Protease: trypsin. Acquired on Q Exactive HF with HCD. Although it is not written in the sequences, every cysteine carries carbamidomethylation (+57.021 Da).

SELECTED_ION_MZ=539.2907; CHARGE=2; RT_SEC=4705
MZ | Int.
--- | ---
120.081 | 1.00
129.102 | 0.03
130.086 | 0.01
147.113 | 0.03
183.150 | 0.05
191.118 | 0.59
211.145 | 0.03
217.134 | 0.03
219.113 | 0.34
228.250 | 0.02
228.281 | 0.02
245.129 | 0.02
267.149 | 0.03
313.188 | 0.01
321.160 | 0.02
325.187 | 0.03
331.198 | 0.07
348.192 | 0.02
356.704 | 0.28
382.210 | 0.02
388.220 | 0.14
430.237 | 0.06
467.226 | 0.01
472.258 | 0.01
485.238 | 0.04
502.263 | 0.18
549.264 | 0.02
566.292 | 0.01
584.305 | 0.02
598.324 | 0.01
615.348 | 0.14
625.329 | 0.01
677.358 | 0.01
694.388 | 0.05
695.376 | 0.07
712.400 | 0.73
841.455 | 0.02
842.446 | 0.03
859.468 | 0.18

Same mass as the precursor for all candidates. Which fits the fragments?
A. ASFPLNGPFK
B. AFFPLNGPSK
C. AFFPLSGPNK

Chosen: B (AFFPLNGPSK). Per candidate, the matched b and y ions number 1 for A, 10 for B and 8 for C.

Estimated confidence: 99%
Peaks accounted for: 147.113: y1 | 331.198: y3 | 388.220: y4 | 502.263: y5 | 615.348: y6 | 712.400: y7 | 356.704: y7++ | 859.468: y8 | 430.237: y8++ | 219.113: b2 | 129.102: y1-H2O | 130.086: y1-NH3 | 313.188: y3-H2O | 485.238: y5-NH3 | 598.324: y6-NH3 | 694.388: y7-H2O | 695.376: y7-NH3 | 348.192: y7-NH3++ | 841.455: y8-H2O | 842.446: y8-NH3 | 191.118: a2 | 183.150: internal PL-CO | 211.145: internal PL | 217.134: internal FP-CO | 245.129: internal FP | 325.187: internal PLN | 382.210: internal PLNG | 472.258: internal FPLN | 566.292: internal PLNGPS | 120.081: imm. F